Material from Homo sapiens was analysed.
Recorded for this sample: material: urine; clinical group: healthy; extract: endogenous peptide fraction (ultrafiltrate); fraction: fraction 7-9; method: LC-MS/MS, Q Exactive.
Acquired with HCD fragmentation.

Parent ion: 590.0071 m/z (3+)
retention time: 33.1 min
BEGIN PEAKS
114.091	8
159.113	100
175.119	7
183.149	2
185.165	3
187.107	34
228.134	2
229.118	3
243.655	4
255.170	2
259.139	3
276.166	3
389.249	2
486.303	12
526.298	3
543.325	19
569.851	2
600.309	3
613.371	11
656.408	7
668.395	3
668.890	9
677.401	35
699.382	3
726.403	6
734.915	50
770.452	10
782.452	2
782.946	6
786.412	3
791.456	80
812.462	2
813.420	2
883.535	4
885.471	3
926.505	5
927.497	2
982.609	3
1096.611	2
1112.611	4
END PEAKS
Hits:
  SVIDQSRVLNLGPITR | 0.99
Chemical formula: C76H134N24O24
Monoisotopic mass: 1767.0003 Da
Intensity explained: 93%
Protein: Uromodulin (UMOD, P07911)
Position in protein: 591-606
Measured neutral mass: 1766.999 Da
Stretches of unproven order: S1-V2
Ion assignments: 159.113 a2, 175.119 y1, 187.107 b2, 228.134 int. LN, 229.118 int. ID, 243.655 y4++, 259.139 y2-NH3, 276.166 y2, 389.249 y3, 486.303 y4, 526.298 y5-NH3, 543.325 y5, 569.851 y10++, 613.371 y11++, 656.408 y6, 668.395 y12-H2O++, 668.890 y12-NH3++, 677.401 y12++, 726.403 y13-NH3++, 734.915 y13++, 770.452 y7, 782.452 y14-H2O++, 782.946 y14-NH3++, 786.412 b7, 791.456 y14++, 883.535 y8, 885.471 b8, 982.609 y9, 1112.611 b10